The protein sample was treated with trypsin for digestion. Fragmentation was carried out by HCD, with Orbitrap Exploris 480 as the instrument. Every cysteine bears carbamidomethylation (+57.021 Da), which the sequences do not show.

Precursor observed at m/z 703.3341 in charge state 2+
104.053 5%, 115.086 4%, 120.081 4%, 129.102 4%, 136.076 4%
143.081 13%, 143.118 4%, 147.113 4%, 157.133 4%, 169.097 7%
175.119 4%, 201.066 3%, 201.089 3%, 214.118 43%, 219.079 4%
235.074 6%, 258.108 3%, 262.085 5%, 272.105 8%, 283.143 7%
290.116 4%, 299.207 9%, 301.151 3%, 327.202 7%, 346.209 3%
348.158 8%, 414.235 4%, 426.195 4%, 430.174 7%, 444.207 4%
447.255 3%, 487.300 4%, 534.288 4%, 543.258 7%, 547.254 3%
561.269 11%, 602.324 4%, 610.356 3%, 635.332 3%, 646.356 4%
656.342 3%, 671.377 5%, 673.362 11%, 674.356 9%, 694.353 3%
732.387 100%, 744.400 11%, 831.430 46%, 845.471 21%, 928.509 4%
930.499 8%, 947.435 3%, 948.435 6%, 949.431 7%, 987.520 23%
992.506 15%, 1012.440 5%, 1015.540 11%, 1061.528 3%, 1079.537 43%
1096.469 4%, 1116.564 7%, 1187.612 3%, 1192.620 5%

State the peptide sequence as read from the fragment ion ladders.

At charge 2+, a precursor m/z of 703.3341 gives a neutral mass of 1404.654 Da.

y series (read from the C-terminus; start 19.018, water plus a proton):
y1 175.119: +156.101 = R
y ion 487.300: +312.181 = residues left unassigned
y ion 602.324: +115.024 = D
y ion 673.362: +71.038 = A
y ion 744.400: +71.038 = A
y ion 831.430: +87.030 = S
y ion 930.499: +99.069 = V
y ion 987.520: +57.021 = G
y ion 1116.564: +129.044 = E
What is left from the last y ion to MH+: 289.10 = residues left unassigned

Start at 1.007 (a proton) and follow the b series from the N-terminus:
b2 219.079: +218.072 = a gap that may be A + M(+15.99), or M + S (this step gives no order)
b3 290.116: +71.037 = A

From these steps alone: <218.072>AEGVSAAD<312.181>R.

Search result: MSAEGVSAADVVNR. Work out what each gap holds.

- MS: calculated 218.073, observed 218.072
- VVN: calculated 312.180, observed 312.181
The peptide's calculated mass is 1404.667 Da.

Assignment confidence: 0.90
Annotated peaks:
- M immonium, 104.053
- y1, 175.119
- b2-18, 201.066
- b2, 219.079
- int AEG, 258.108
- b3-18, 272.105
- b3, 290.116
- y4, 487.300
- y5, 602.324
- y6, 673.362
- y7, 744.400
- y8, 831.430
- y9, 930.499
- y10, 987.520
- y11, 1116.564
Probably co-isolated: AAALSM[Oxidation]IPTSTGAAK, charge 2, m/z 703.37; its peaks: b2 143.081, y1 147.113, b3 214.118, b4 327.202, y4 346.209, b5 414.235, y5 447.255, y6 534.288, b6 561.269, y7 635.332, b7 674.356, y8 732.387, y9 845.471, y10 992.506, y11 1079.537, y12 1192.620